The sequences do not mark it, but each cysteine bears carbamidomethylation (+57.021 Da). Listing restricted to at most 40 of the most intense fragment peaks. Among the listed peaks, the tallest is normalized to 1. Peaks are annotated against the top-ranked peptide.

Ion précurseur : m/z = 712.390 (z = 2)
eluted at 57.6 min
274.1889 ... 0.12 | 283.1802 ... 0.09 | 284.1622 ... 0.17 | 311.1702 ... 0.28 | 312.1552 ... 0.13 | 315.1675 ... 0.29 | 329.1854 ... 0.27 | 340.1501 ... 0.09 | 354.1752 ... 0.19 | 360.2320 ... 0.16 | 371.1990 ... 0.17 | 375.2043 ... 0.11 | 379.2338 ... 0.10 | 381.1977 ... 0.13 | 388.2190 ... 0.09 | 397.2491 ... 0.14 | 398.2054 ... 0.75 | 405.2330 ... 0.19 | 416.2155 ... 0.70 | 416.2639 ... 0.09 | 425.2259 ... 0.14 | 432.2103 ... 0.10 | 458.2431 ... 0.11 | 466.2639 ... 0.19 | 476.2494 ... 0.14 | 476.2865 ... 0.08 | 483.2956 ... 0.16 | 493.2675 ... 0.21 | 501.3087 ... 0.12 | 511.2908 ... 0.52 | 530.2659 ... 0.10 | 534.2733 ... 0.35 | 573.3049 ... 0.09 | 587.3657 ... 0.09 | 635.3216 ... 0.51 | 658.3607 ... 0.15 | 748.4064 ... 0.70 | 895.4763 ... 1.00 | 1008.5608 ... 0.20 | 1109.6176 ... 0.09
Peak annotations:
274.19 y2+
405.23 y3+
534.27 y4+
635.32 y5+
748.41 y6+
895.48 y7+
1008.56 y8+
1109.62 y9+
315.17 b3+
416.22 b4+
398.21 b4-H2O+
511.29 b5-H2O+
658.36 b6-H2O+
388.22 a4+
329.19 internal INT
476.25 internal NTLF
Peptide matches:
1. SINTLFLTEMVR [0.99]
Modified residues: none
Molecular formula: C63H106N16O19S
Calculated mass: 1422.7541 Da
Explained intensity: 65%
Measured neutral mass: 1422.765 Da

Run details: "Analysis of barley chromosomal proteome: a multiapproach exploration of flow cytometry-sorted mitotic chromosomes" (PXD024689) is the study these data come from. Source organism: Hordeum vulgare. Formaldehyde-fixed flow-sorted chromosomes were decrosslinked by heat, DNA digested by nuclease, proteins digested with trypsin in-gel or in-solution, peptides fractionated by SCX or reversed-phase microgradient, then nanoLC-MS/MS on a maXis UHR-Q-TOF, top-5 data-dependent CID. Sample details: strain: Morex. The enzyme used for digestion was trypsin. Measured on maXis.